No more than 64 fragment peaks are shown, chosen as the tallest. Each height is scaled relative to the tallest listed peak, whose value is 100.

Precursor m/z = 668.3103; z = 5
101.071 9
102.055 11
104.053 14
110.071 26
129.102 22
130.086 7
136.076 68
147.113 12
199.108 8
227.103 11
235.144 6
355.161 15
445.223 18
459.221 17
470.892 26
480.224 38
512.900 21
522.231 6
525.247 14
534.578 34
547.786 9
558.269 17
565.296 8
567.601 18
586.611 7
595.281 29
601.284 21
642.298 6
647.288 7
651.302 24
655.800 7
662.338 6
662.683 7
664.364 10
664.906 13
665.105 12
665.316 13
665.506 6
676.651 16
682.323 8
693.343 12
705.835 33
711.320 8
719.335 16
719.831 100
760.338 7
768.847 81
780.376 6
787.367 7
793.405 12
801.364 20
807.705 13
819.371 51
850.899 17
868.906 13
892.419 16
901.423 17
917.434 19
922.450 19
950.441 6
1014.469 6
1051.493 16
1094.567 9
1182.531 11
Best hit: GVNRHESHPETGHYVTPEQMEEEVRMMK
Confidence in the match: 99%
Lower-ranked matches: none in contention
Elemental formula: C139H217N43O47S3 | Share of listed intensity explained: 80% | Backbone bonds with an ion: 16 of 27 | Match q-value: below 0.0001
What each peak is:
101.071 9 imm(Q)
102.055 11 imm(E)
104.053 14 imm(M)
110.071 26 imm(H)
129.102 22 a2
130.086 7 y1-NH3
136.076 68 imm(Y)
147.113 12 y1
199.108 8 internal-TP
227.103 11 internal-PE
235.144 6 ?
355.161 15 internal-PEQ
445.223 18 ?
459.221 17 b8²⁺
470.892 26 ?
480.224 38 b13³⁺
512.900 21 y12³⁺
522.231 6 internal-PETGH
525.247 14 ?
534.578 34 b14³⁺
547.786 9 ?
558.269 17 ?
565.296 8 y4
567.601 18 b15³⁺
586.611 7 ?
595.281 29 ?
601.284 21 b16³⁺
642.298 6 b12-H2O²⁺
647.288 7 y10-NH3²⁺
651.302 24 b12²⁺
655.800 7 y10²⁺
662.338 6 ?
662.683 7 ?
664.364 10 y5
664.906 13 parent-NH3⁵⁺
665.105 12 parent-NH3⁵⁺ iso1
665.316 13 ?
665.506 6 ?
676.651 16 b18³⁺
682.323 8 ?
693.343 12 b6
705.835 33 ?
711.320 8 b13-NH3²⁺
719.335 16 b19³⁺
719.831 100 b13²⁺
760.338 7 y12-NH3²⁺
768.847 81 y12²⁺
780.376 6 b7
787.367 7 ?
793.405 12 y6
801.364 20 b14²⁺
807.705 13 y20³⁺
819.371 51 y13²⁺
850.899 17 b15²⁺
868.906 13 y14²⁺
892.419 16 b16-H2O²⁺
901.423 17 b16²⁺
917.434 19 b8
922.450 19 y7
950.441 6 y15²⁺
1014.469 6 ?
1051.493 16 y8
1094.567 9 ?
1182.531 11 y9

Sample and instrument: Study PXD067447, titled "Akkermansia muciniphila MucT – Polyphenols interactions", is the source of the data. In terms of species, the sample is from Akkermansia muciniphila ATCC BAA-835. Digestion was done with trypsin. Fragment spectra were generated by HCD and measured on Orbitrap Exploris 480.